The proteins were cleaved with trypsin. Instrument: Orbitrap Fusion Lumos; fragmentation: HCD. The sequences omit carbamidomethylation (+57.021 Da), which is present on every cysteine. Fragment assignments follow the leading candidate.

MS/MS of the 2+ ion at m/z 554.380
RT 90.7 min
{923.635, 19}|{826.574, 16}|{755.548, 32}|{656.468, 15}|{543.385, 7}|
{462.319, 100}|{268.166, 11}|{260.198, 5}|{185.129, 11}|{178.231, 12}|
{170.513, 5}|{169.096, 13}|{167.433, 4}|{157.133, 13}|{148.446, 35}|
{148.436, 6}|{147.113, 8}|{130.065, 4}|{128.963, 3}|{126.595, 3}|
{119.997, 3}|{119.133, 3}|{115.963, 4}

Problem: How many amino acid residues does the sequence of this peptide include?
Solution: 11 amino acid residues.

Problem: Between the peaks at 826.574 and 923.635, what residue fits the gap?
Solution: The spacing comes out at 97.061. That corresponds to proline (P), residue mass 97.053.

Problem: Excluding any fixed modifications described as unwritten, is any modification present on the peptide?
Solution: No modifications to list.

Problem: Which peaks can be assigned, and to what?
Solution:
* 147.113 = y1
* 157.133 = a2
* 169.096 = internal-AP
* 185.129 = b2
* 260.198 = y2
* 268.166 = internal-PAV
* 462.319 = y9^2
* 543.385 = y5
* 656.468 = y6
* 755.548 = y7
* 826.574 = y8
* 923.635 = y9

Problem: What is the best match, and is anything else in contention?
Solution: LAPAVIIGLLK
Estimated probability: 0.99